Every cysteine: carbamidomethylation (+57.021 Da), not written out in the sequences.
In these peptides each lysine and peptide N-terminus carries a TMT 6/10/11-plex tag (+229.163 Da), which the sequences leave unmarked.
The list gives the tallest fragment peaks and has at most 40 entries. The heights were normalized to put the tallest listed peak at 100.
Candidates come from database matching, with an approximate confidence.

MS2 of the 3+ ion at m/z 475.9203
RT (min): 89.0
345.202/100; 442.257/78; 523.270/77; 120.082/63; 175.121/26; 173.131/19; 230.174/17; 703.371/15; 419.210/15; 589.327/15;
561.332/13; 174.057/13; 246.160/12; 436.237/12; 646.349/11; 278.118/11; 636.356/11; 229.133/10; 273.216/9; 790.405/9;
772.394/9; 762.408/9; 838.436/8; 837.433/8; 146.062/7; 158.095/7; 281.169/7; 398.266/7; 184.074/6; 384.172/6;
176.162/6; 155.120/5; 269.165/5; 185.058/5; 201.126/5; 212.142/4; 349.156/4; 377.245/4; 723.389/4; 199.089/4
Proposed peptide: DPFGGSISW(kyn)AR
ID confidence: 0.90
Elemental formula: C61[13C]4H97N16[15N]O19
Theoretical neutral mass: 1424.7251 Da
Cleavages seen: 10 of 10
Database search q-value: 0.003
Organism: Desulfitobacterium hafniense
Annotation: 120.082 -> imm. F, 158.095 -> y1-NH3, 173.131 -> int SI-CO, 175.121 -> y1, 201.126 -> int SI, 229.133 -> y2-NH3, 230.174 -> whole tag, 246.160 -> y2, 278.118 -> int SW(kyn), 345.202 -> b1, 349.156 -> int SW(kyn)A, 419.210 -> y3-NH3, 436.237 -> y3, 442.257 -> b2, 523.270 -> y4, 561.332 -> a3, 589.327 -> b3, 636.356 -> y5, 646.349 -> b4, 703.371 -> b5, 723.389 -> y6, 762.408 -> a6, 772.394 -> b6-H2O, 790.405 -> b6, 837.433 -> y8, 838.436 -> y8 M+1

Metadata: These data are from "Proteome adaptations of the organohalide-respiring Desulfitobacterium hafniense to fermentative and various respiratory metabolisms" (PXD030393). The sample is from Desulfitobacterium hafniense DCB-2. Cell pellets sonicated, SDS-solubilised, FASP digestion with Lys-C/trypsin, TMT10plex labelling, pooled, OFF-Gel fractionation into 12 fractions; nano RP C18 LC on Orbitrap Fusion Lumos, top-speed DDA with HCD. Recorded for this sample: strain: DCB-2; material: cells; extract: OFF-Gel peptide fraction; fraction: 07. Cleavage enzyme: trypsin. Acquisition: HCD on Orbitrap Fusion Lumos.